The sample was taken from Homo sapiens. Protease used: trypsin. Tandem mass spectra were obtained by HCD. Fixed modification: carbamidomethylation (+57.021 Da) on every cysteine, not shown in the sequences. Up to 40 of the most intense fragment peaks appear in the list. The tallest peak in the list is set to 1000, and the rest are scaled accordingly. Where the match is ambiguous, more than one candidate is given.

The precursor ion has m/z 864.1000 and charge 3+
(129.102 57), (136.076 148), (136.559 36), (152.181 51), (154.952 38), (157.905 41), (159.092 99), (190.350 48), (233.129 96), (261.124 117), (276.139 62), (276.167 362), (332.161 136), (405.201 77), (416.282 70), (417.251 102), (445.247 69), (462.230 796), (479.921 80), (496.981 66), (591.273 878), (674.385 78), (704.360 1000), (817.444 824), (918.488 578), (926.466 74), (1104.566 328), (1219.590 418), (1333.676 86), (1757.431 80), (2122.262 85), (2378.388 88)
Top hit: YPALTKPENQDIDWTLLEGETR as its M+1 isotope - 0.90
Modified residues: none; Formula: C115H177N29O39; Explained intensity: 85%; Bonds covered: 12 of 21; Source protein: Plastin-3 (PLS3, P13797); Organism: Homo sapiens; Residues the ladder does not order: Y1-P2, T5-K6, P7-I12, G19-E20, T21-R22
Fragment matches:
276.167	y2
462.230	y4
591.273	y5
704.360	y6
817.444	y7
918.488	y8
1104.566	y9
1219.590	y10
261.124	b2
332.161	b3
445.247	b4
674.385	b6
233.129	a2
417.251	a4
136.076	Imm-Y
159.092	Imm-W